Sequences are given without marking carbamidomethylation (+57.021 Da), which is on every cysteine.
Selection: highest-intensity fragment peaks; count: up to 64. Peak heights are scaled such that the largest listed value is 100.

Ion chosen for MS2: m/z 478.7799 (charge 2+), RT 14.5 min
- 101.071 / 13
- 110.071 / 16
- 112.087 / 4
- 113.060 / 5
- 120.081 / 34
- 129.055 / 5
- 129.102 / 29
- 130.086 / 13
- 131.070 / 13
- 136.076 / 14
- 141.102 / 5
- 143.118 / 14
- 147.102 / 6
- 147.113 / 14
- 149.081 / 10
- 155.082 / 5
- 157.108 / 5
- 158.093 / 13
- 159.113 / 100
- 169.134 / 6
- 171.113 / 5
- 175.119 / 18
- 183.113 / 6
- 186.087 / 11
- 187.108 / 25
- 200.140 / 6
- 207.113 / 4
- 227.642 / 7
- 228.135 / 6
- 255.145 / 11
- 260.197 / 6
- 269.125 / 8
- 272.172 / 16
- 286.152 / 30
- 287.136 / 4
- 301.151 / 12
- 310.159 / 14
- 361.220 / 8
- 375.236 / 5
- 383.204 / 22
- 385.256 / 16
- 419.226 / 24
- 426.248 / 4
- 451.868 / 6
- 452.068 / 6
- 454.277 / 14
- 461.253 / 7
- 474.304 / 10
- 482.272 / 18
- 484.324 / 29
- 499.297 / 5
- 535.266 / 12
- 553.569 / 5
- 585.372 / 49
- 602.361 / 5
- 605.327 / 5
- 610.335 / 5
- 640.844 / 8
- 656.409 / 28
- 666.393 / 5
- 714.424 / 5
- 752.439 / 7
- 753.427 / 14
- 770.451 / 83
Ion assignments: 175.119 (y1) | 272.172 (y2) | 385.256 (y3) | 484.324 (y4) | 585.372 (y5) | 656.409 (y6) | 770.451 (y7) | 187.108 (b2) | 301.151 (b3) | 157.108 (y1-H2O) | 158.093 (y1-NH3) | 255.145 (y2-NH3) | 752.439 (y7-H2O) | 753.427 (y7-NH3) | 159.113 (a2) | 186.087 (int. NA) | 269.125 (int. NAT-H2O) | 287.136 (int. NAT) | 112.087 (imm. R-NH3)
Candidate sequences: {"SVNATVLPR": "99%"}
Modified residues: none
Chemical formula: C41H73N13O13
Mass error: +0.2 ppm
Explained intensity: 50%
Cleavages seen: 7 of 8
From protein: T-complex protein 1 subunit theta (CCT8, Q7K3J0)

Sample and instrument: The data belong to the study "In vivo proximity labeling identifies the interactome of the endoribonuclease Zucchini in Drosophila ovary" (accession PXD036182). The sample comes from Drosophila melanogaster. Recorded for this sample: material: ovary; genotype: transgenic Zucchini-TurboID; treatment: bait: Zucchini-TurboID; extract: streptavidin-enriched biotinylated peptides. The proteins underwent trypsin digestion. Instrument used: Orbitrap Eclipse. Fragmentation used: HCD.